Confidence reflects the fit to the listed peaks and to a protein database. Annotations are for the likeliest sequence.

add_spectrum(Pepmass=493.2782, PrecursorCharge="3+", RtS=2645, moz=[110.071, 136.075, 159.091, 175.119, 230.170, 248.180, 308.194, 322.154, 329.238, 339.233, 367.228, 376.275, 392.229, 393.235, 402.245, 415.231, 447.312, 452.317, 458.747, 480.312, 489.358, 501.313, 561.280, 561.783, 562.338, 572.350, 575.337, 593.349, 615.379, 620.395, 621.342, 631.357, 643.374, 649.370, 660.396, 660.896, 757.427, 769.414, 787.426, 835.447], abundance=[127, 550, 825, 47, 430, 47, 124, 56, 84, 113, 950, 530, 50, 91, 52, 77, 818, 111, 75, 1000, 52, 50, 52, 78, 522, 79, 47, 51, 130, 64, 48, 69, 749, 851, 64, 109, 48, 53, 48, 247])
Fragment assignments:
y1 +K[TMT6plex] 376.275
y2 +A 447.312
y3 +D 562.338
y4 +S 649.370
y5 +W 835.447
b1 +[TMT6plex]-H 367.228
b2 +I 480.312
b3 +Y 643.374
b4++ +W 415.231
b5++ +S 458.747
y4-H2O 631.357
a1 339.233
a2 452.317
a3 615.379
imm H 110.071
imm Y 136.075
imm W 159.091
tag ion 230.170
Proposed sequence: [TMT6plex]-HIYWSDAK[TMT6plex] 99%
Modified residues: a TMT 6/10/11-plex tag on the N-terminus and a TMT 6/10/11-plex tag on K8; Chemical formula: C64[13C]8H106N14[15N]2O17; Monoisotopic mass: 1476.8131 Da; Bonds covered: 7 of 7; From protein: EGF-like domain-containing protein (LRP2, A0ABI8A380); Protein's organism: Felis catus; Residues the ladder does not order: none

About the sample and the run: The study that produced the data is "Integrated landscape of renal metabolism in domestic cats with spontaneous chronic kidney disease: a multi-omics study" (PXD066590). The sample analysed here came from Felis catus. Sample details: material: kidney cortex. The protein sample was treated with trypsin for digestion. Recorded on Orbitrap Fusion Lumos.